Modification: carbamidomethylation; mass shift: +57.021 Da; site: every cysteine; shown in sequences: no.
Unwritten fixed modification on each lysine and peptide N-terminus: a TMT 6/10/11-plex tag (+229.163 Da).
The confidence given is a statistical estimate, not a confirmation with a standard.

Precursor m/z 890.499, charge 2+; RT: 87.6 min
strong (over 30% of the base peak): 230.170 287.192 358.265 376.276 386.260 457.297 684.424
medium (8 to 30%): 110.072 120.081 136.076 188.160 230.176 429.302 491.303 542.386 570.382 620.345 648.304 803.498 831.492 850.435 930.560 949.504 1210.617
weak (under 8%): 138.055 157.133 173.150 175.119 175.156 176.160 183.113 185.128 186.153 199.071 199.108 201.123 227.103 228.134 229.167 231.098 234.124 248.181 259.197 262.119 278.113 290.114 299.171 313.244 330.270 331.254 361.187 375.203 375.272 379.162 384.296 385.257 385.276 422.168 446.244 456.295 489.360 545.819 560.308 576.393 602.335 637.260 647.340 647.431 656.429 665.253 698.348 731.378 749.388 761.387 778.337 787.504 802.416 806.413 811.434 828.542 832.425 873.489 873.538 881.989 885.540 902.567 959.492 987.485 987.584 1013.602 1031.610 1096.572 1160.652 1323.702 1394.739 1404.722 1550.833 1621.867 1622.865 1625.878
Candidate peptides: {"GVAINFVTEEDK": "99%"}
Chemical formula: C74[13C]8H132N16[15N]2O25
Calculated mass: 1778.9820 Da
Marked peaks: 120.081: imm F | 157.133: internal AI-CO | 183.113: internal VT-H2O | 185.128: internal AI | 201.123: internal VT | 228.134: internal IN | 230.170: cleaved tag | 231.098: internal TE | 234.124: internal NF-CO | 259.197: a(1) | 262.119: internal NF | 287.192: b(1) | 299.171: internal AIN | 358.265: a(2) | 361.187: internal NFV | 375.203: internal INF | 376.276: y(1) | 386.260: b(2) | 429.302: a(3) | 457.297: b(3) | 491.303: y(2) | 542.386: a(4) | 570.382: b(4) | 602.335: y(3)-H2O | 620.345: y(3) | 656.429: a(5) | 684.424: b(5) | 731.378: y(4)-H2O | 749.388: y(4) | 803.498: a(6) | 831.492: b(6) | 832.425: y(5)-H2O | 850.435: y(5) | 881.989: precursor-NH3²⁺ | 902.567: a(7) | 930.560: b(7) | 949.504: y(6) | 1013.602: b(8)-H2O | 1031.610: b(8) | 1096.572: y(7) | 1160.652: b(9) | 1210.617: y(8) | 1323.702: y(9) | 1394.739: y(10) | 1404.722: b(11)

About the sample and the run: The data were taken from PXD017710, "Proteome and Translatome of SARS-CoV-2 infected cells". Species of origin: Homo sapiens. The sample: run type: fraction series; material: cells; fraction: 3. The proteins were cleaved with trypsin. The mass spectrometer used was Q Exactive HF, with HCD as the fragmentation method.